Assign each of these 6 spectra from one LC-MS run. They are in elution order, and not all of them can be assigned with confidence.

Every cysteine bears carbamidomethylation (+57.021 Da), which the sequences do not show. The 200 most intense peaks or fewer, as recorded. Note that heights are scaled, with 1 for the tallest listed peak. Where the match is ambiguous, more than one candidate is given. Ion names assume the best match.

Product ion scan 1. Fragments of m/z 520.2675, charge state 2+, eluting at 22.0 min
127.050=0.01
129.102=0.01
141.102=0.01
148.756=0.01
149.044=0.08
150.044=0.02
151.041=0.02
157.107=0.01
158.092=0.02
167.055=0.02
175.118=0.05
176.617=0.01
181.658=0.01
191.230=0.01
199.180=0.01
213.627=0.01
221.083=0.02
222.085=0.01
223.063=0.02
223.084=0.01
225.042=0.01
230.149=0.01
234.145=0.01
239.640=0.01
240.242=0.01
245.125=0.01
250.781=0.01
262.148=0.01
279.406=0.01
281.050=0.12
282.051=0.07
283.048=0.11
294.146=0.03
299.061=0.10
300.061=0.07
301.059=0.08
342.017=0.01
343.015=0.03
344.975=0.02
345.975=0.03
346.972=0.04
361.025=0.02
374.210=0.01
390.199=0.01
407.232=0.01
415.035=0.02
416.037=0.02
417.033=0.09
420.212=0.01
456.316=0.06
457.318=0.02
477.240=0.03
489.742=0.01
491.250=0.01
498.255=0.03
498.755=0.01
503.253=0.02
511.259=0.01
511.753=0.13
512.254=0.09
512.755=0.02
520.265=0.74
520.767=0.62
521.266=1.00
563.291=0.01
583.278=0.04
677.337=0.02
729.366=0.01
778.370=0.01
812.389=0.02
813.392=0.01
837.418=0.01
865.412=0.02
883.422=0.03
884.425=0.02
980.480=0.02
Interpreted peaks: 175.118 is y(1)+ | 262.148 is y(2)+ | 477.240 is y(4)+ | 812.389 is y(7)+ | 883.422 is y(8)+ | 563.291 is b(5)+ | 677.337 is b(6)+ | 778.370 is b(7)+ | 865.412 is b(8)+ | 157.107 is y(1)-H2O+ | 158.092 is y(1)-NH3+ | 245.125 is y(2)-NH3+ | 837.418 is a(8)+ | 511.259 is prec-H2O++ | 511.753 is prec-NH3++ | 520.265 is prec++ | 512.254 is prec-NH3++ M+1 | 512.755 is prec-NH3++ M+2 | 520.767 is prec++ M+1 | 813.392 is y(7)+ M+1 | 884.425 is y(8)+ M+1
Suggested sequence: RASTFNTSR, 99%
Error: -0.2 ppm | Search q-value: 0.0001 | Neutral mass: 1038.520 Da | Residues the ladder does not order: S3-F5

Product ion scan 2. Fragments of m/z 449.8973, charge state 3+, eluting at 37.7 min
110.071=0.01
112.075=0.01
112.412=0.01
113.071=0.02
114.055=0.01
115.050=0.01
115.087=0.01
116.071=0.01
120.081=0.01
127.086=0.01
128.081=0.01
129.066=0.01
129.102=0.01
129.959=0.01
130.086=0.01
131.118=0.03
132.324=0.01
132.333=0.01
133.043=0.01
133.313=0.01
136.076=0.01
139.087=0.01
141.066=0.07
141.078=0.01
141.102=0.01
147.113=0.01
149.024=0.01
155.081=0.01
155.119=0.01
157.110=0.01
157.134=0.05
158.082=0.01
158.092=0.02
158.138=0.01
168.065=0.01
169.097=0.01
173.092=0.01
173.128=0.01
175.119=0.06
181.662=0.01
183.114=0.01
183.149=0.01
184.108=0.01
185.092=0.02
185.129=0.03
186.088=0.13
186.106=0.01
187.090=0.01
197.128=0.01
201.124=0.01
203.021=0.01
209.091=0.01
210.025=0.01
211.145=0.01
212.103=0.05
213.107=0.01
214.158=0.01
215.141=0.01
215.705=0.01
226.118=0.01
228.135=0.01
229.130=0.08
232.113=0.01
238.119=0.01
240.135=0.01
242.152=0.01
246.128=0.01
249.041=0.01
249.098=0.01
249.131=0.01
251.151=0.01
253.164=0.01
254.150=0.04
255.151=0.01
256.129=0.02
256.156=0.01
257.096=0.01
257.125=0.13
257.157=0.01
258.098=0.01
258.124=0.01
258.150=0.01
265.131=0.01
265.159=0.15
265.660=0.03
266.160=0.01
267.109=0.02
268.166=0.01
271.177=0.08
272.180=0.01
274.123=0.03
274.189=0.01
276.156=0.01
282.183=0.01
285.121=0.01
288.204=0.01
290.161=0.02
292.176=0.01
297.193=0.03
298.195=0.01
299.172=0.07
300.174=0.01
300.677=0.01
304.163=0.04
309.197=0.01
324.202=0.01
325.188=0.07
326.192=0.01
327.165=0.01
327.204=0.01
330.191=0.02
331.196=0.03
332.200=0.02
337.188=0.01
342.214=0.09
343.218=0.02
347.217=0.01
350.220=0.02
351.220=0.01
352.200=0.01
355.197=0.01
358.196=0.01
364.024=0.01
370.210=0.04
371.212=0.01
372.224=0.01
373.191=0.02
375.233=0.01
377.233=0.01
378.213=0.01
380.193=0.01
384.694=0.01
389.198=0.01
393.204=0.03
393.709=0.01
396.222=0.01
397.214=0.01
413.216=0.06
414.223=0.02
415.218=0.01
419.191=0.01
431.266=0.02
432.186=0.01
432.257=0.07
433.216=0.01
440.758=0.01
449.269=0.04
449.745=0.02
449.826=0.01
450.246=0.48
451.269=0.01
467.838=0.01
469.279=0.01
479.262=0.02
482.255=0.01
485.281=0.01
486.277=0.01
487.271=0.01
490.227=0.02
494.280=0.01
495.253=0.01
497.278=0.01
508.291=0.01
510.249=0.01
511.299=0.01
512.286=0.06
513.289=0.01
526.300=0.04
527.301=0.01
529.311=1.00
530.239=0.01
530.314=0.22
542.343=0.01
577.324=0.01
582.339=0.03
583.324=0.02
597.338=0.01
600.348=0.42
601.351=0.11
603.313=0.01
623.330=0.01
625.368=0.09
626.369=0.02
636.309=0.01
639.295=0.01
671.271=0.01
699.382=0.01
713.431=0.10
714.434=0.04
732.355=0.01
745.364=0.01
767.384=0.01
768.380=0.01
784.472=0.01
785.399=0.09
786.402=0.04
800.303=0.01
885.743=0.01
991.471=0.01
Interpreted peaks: 175.119 is y(1)+ | 304.163 is y(2)+ | 419.191 is y(3)+ | 490.227 is y(4)+ | 603.313 is y(5)+ | 732.355 is y(6)+ | 991.471 is y(9)+ | 373.191 is b(7)++ | 157.110 is y(1)-H2O+ | 158.092 is y(1)-NH3+ | 201.124 is a(2)+
Suggested sequence: IDKSTAELADER, 90%
Error: +1.7 ppm | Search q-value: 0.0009 | Neutral mass: 1346.670 Da | Residues the ladder does not order: I1-K3, S4-A6
Likely also present: GGALAPGTVR/2 at m/z 449.76, with 115.050 is b(2)+ | 186.088 is b(3)+ | 274.189 is y(2)+ | 299.172 is b(4)+ | 370.210 is b(5)+ | 432.257 is y(4)+ | 529.311 is y(5)+ | 600.348 is y(6)+ | 713.431 is y(7)+ | 784.472 is y(8)+

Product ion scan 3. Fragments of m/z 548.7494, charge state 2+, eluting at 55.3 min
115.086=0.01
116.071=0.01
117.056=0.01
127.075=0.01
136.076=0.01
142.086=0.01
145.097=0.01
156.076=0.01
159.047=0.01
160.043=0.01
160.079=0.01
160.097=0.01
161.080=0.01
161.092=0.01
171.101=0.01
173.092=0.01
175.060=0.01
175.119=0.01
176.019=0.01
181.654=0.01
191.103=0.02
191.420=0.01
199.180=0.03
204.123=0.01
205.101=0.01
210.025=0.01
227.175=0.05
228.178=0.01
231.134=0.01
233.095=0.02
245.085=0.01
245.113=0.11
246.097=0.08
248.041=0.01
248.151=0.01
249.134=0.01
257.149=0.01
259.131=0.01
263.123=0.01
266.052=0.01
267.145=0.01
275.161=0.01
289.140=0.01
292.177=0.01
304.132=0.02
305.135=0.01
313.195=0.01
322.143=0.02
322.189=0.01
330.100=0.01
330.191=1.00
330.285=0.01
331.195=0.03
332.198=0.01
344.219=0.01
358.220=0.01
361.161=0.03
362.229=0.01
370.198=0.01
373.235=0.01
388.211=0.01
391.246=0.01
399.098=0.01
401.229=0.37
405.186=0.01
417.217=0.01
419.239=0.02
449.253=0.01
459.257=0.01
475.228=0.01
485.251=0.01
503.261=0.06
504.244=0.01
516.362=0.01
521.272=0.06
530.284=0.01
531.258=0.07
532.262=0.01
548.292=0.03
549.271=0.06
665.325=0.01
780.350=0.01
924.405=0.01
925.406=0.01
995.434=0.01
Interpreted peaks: 175.119 is y(1)+ | 322.189 is y(2)+ | 665.325 is y(5)+ | 780.350 is y(6)+ | 924.405 is y(8)+ | 995.434 is y(9)+ | 173.092 is b(2)+ | 145.097 is a(2)+ | 925.406 is y(8)+ M+1
Suggested sequence: TAGSDLDDFR, 60%
Neutral mass: 1095.484 Da

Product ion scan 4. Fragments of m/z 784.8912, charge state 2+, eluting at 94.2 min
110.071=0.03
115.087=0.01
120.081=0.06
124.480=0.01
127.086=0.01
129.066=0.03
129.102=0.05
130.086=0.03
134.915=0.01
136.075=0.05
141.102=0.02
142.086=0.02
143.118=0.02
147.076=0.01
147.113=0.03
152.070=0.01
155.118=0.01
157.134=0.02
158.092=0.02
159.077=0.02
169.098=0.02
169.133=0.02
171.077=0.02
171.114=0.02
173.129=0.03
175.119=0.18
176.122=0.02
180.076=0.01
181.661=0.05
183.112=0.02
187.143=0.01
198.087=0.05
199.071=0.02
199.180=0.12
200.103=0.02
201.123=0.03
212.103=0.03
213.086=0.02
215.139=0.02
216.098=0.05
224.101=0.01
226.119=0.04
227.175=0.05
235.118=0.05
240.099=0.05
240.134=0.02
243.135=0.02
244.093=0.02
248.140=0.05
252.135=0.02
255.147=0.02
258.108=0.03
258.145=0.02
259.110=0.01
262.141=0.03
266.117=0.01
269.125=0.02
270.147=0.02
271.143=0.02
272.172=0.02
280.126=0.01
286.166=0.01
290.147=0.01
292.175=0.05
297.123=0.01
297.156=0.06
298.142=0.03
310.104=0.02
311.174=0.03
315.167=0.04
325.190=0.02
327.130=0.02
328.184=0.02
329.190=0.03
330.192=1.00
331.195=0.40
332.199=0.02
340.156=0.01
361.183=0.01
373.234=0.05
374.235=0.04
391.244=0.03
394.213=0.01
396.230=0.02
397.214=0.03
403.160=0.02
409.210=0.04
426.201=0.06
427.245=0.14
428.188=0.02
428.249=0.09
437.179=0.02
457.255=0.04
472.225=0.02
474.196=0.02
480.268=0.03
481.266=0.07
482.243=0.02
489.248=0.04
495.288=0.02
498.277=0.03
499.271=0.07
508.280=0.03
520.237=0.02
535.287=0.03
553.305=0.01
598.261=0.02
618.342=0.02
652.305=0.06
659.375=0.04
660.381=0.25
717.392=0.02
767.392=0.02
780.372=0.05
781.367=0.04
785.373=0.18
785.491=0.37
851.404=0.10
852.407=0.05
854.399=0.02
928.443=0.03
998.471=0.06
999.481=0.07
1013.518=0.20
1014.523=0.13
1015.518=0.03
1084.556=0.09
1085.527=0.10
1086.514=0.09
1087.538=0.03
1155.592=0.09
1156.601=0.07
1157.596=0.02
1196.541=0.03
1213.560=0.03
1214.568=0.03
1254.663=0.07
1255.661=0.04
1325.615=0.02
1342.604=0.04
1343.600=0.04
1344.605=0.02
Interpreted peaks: 175.119 is y(1)+ | 290.147 is y(2)+ | 361.183 is y(3)+ | 489.248 is y(4)+ | 652.305 is y(5)+ | 780.372 is y(6)+ | 851.404 is y(7)+ | 426.201 is y(7)++ | 998.471 is y(8)+ | 1213.560 is y(10)+ | 1342.604 is y(11)+ | 227.175 is b(2)+ | 158.092 is y(1)-NH3+ | 1196.541 is y(10)-NH3+ | 553.305 is b(5)-H2O+ | 199.180 is a(2)+ | 120.081 is imm. F | 136.075 is imm. Y | 176.122 is y(1)+ M+1 | 852.407 is y(7)+ M+1 | 999.481 is y(8)+ M+1 | 1214.568 is y(10)+ M+1 | 1343.600 is y(11)+ M+1 | 1344.605 is y(11)+ M+2
Suggested sequence: LLEQSFAQYQADR, 99%
Error: +3.0 ppm | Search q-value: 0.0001 | Neutral mass: 1567.768 Da | Residues the ladder does not order: Q4-S5

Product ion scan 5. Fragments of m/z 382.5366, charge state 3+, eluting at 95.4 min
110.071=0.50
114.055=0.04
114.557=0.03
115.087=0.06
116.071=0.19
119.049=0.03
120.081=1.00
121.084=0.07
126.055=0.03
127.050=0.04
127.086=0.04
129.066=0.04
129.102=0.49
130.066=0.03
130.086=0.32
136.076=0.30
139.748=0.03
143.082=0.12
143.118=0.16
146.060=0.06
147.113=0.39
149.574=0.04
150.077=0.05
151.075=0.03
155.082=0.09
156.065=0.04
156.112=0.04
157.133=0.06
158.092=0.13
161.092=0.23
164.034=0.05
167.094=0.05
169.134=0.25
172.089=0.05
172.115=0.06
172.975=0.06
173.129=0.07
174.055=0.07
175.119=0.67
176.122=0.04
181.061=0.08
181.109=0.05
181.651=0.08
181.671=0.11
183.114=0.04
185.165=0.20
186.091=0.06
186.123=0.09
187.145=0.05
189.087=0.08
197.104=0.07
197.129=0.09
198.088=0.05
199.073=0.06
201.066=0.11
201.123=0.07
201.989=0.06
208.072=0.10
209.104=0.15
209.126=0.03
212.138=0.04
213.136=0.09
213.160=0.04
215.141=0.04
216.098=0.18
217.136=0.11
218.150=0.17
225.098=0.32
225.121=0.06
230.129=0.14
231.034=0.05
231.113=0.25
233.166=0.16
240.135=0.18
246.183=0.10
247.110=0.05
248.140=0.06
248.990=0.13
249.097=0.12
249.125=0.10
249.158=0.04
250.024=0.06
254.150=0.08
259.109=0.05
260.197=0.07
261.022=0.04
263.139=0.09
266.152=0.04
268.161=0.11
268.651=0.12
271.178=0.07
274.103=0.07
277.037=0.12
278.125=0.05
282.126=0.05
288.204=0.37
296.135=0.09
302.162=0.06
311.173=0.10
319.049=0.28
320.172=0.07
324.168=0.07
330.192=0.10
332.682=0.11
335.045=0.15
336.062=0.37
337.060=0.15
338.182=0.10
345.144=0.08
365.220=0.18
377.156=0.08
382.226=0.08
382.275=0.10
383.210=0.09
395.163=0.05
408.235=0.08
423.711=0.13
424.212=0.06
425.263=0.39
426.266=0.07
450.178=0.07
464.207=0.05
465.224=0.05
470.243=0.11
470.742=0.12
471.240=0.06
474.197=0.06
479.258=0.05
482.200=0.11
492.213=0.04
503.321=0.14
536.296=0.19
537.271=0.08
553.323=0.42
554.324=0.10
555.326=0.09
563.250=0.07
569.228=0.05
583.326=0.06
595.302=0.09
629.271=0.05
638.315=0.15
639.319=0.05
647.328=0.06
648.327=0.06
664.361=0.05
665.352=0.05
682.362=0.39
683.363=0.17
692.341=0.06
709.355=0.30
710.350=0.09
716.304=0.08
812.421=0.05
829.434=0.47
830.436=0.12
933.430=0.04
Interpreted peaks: 147.113 is y(1)+ | 218.150 is y(2)+ | 365.220 is y(3)+ | 183.114 is y(3)++ | 537.271 is y(5)+ | 638.315 is y(6)+ | 709.355 is y(7)+ | 423.711 is y(8)++ | 213.160 is b(2)+ | 129.102 is y(1)-H2O+ | 130.086 is y(1)-NH3+ | 201.123 is y(2)-NH3+ | 185.165 is a(2)+ | 274.103 is int. TGD | 278.125 is int. SHA-H2O | 296.135 is int. SHA | 320.172 is int. LSH-H2O | 338.182 is int. LSH | 345.144 is int. ATGD | 110.071 is imm. H | 120.081 is imm. F | 121.084 is imm. F M+1 | 424.212 is y(8)++ M+1 | 639.319 is y(6)+ M+1
Suggested sequence: VLSHATGDFAK, 99%
Error: +0.3 ppm | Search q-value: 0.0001 | Neutral mass: 1144.588 Da | Residues the ladder does not order: V1-L2, G7-D8
Likely also present: TSQFEQHLR/3 at m/z 382.53, with 175.119 is y(1)+ | 189.087 is b(2)+ | 288.204 is y(2)+ | 425.263 is y(3)+ | 553.323 is y(4)+ | 682.362 is y(5)+ | 829.434 is y(6)+

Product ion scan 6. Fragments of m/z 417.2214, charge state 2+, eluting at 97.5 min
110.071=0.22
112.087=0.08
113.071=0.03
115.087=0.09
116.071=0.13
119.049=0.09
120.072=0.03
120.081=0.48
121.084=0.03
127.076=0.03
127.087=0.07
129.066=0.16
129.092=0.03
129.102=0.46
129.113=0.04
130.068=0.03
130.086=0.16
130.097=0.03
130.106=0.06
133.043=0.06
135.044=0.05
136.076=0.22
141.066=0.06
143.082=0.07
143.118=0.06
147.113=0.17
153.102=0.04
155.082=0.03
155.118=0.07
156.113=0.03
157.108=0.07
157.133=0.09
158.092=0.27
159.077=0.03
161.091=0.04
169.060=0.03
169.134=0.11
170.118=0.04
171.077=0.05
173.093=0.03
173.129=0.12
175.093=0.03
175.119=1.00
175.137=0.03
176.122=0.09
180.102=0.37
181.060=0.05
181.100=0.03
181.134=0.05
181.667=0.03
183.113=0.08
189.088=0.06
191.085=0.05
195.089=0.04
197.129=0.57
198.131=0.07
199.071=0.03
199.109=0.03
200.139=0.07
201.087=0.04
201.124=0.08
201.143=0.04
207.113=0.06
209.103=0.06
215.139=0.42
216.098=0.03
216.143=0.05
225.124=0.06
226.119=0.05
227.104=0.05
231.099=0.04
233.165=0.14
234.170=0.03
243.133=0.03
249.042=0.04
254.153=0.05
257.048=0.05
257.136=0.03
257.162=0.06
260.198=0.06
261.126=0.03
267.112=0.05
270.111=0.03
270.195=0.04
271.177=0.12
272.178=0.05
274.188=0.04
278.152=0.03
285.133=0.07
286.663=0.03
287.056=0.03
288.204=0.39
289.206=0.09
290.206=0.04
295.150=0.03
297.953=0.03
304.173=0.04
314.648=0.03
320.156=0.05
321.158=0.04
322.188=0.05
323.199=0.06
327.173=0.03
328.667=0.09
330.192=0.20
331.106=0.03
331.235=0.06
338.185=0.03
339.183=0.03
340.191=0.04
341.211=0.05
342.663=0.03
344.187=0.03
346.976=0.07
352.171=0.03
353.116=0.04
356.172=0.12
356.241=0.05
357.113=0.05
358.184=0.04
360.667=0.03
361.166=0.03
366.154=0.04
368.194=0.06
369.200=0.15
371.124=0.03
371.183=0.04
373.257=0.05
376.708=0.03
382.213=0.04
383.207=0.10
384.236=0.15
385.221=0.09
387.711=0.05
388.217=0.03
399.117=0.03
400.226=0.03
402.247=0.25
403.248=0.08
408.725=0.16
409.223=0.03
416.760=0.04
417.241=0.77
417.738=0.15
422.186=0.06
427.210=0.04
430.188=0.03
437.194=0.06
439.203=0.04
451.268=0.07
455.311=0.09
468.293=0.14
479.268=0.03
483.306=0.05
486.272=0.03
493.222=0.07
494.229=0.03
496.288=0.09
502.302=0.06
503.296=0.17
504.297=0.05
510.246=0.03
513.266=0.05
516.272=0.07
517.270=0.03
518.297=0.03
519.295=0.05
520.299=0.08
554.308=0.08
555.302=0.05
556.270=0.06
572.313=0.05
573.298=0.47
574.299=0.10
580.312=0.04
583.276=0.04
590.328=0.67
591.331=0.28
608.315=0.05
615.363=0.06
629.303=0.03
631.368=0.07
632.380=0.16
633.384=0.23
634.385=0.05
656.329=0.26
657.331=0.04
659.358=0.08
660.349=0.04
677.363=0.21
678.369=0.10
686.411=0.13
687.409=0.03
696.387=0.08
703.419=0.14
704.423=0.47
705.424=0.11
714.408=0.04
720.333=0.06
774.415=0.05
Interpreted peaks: 147.113 is y(1)+ | 260.198 is y(2)+ | 331.235 is y(3)+ | 468.293 is y(4)+ | 615.363 is y(5)+ | 686.411 is y(6)+ | 366.154 is b(3)+ | 129.102 is y(1)-H2O+ | 130.086 is y(1)-NH3+ | 451.268 is y(4)-NH3+ | 155.082 is b(2)-CH4SO+ | 510.246 is b(5)-CH4SO+ | 191.085 is a(2)+ | 385.221 is prec-CH4SO++ | 110.071 is imm. H | 120.081 is imm. F | 121.084 is imm. F M+1 | 687.409 is y(6)+ M+1
Suggested sequence: M(+15.99)AFHAIK, 90%
Error: +2.0 ppm | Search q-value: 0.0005 | Neutral mass: 832.428 Da | Residues the ladder does not order: none

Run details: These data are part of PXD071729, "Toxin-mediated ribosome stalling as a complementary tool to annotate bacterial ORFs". This sample is of Mycobacterium tuberculosis H37Rv origin. The protein sample was treated with trypsin for digestion. Instrument for these spectra: Orbitrap Eclipse.